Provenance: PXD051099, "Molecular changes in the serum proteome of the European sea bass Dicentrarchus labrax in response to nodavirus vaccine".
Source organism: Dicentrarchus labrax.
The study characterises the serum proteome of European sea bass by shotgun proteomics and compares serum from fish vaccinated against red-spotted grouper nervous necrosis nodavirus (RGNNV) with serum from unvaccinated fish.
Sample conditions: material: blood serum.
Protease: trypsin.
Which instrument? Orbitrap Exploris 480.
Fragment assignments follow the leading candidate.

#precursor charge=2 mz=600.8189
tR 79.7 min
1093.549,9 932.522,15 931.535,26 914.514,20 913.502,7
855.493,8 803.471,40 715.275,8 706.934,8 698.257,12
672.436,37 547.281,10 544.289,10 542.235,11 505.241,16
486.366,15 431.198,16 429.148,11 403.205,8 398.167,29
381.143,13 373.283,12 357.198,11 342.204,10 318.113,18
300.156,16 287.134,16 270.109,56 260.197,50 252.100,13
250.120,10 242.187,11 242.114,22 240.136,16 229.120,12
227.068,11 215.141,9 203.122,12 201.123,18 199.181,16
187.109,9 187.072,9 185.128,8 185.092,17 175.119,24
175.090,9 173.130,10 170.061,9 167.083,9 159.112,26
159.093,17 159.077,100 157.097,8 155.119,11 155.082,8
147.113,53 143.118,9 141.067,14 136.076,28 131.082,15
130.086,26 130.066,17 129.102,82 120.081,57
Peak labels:
* 129.102 = y1-H2O
* 270.109 = b2
* 147.113 = y1
* 260.197 = y2
* 803.471 = y7
* 672.436 = y6
* 398.167 = b3
* 130.086 = y1-NH3
* 931.535 = y8
* 242.114 = a2
* 914.514 = y8-NH3
* 318.113 = int MAD
* 431.198 = int MADL
* 300.156 = int ADL
* 486.366 = y4
* 252.100 = b2-H2O
* 381.143 = b3-NH3
* 698.257 = b6-NH3
* 373.283 = y3
* 242.187 = y2-H2O
* 342.204 = int DLI
* 715.275 = b6
Putative peptide: [Delta:H(2)C(2)]-DQQMADLILK
Posterior probability: 85%
Alternatives: something else (15%)
Monoisotopic mass: 1199.6220 Da; Bond coverage: 7 of 9; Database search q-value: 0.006; Observed mass: 1199.623 Da; Order not shown by the fragments: D1-Q2, A5-D6